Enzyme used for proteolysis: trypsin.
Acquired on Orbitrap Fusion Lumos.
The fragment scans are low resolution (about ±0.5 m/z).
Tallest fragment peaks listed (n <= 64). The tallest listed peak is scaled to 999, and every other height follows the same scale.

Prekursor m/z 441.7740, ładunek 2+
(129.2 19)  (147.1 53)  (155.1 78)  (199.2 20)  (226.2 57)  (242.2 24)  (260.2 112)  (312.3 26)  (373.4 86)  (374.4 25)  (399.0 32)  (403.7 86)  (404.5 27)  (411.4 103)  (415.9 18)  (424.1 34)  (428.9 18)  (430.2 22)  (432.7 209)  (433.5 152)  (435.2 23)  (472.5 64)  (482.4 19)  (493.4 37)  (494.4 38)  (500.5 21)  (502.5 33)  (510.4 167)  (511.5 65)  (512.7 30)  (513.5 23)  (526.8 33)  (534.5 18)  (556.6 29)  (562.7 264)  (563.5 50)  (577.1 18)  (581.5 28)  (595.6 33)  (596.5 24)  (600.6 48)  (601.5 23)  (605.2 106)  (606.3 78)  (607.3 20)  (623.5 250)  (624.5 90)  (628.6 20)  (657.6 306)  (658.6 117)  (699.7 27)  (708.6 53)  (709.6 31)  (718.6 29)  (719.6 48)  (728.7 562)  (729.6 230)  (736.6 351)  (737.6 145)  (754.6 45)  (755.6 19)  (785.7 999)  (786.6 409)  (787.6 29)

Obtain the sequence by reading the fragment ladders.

The precursor at m/z 441.7740 with charge 2+ has a neutral mass of 881.533 Da.

Starting from water plus a proton (19.018), the y series reads from the C-terminus:
y2 260.2: +241.2 = possibly K/Q + L/I
y3 373.4: +113.2 = L/I
y4 472.5: +99.1 = V
y5 600.6: +128.1 = K/Q
y6 657.6: +57.0 = G
y7 728.7: +71.1 = A
y8 785.7: +57.0 = G
From the final y ion to the whole peptide (MH+): 96.8 = P

Reading the b ions from the N-terminus, with a proton (1.007) as the start:
b 226.2: +225.2 = possibly K/Q + P
b 411.4: +185.2 = possibly A + N, or G + K/Q
b 510.4: +99.0 = V
b 623.5: +113.1 = L/I
b 736.6: +113.1 = L/I
Gap between the last b ion and the whole peptide (MH+, less water): 127.9 = K/Q

PGAGQVLLK matches; calculated mass 881.533 Da. The mass differences alone cannot distinguish L from I or K from Q.

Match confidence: 99%
Fragment ions: 260.2 = y(2), 373.4 = y(3), 472.5 = y(4), 600.6 = y(5), 657.6 = y(6), 728.7 = y(7), 785.7 = y(8), 226.2 = b(3), 411.4 = b(5), 510.4 = b(6), 623.5 = b(7), 736.6 = b(8), 493.4 = b(6)-NH3, 718.6 = b(8)-H2O, 719.6 = b(8)-NH3, 708.6 = a(8), 374.4 = y(3) 13C, 511.5 = b(6) 13C, 601.5 = y(5) 13C, 624.5 = b(7) 13C, 658.6 = y(6) 13C, 729.6 = y(7) 13C, 737.6 = b(8) 13C, 786.6 = y(8) 13C